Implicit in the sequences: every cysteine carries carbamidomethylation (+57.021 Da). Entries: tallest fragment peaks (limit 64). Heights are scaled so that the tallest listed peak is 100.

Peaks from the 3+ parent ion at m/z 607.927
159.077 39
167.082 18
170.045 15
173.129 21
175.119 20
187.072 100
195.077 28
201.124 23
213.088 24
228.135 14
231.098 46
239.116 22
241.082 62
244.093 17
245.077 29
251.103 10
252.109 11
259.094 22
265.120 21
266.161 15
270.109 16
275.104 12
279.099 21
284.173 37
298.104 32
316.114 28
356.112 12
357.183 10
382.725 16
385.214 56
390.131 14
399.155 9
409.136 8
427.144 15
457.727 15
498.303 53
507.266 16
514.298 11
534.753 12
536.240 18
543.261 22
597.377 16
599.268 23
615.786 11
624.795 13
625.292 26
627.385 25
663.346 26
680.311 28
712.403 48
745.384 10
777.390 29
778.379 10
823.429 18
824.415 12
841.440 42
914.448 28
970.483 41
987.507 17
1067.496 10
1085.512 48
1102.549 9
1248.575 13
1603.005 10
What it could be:
* EEGEEYDEEDVITHK - confident
Modified residues: none; Elemental formula: C76H112N18O34; Monoisotopic mass: 1820.7588 Da; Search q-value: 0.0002; Measured neutral mass: 1820.759 Da
Peak assignments: internal EG-CO (159.077) | internal EG (187.072) | a2 (231.098) | internal TH (239.116) | b2-H2O (241.082) | internal DE (245.077) | internal YD-CO (251.103) | b2 (259.094) | y2-H2O (266.161) | internal YD (279.099) | y2 (284.173) | b3-H2O (298.104) | b3 (316.114) | y3 (385.214) | b4-H2O (427.144) | y4 (498.303) | y9-NH3++ (534.753) | y9++ (543.261) | y5 (597.377) | y10-H2O++ (615.786) | y10++ (624.795) | y11-H2O++ (680.311) | y6 (712.403) | y7-H2O (823.429) | y7-NH3 (824.415) | y7 (841.440) | y8 (970.483) | y9-H2O (1067.496) | y9 (1085.512) | y10 (1248.575)

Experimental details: Experimental condition: organism: Plasmodium falciparum; strain: NF54; extract: streptavidin pull-down of biotinylated proteins; method: nanoLC-MS/MS Orbitrap Exploris 480 DDA positive mode. Digestion: trypsin. Acquired with HCD fragmentation.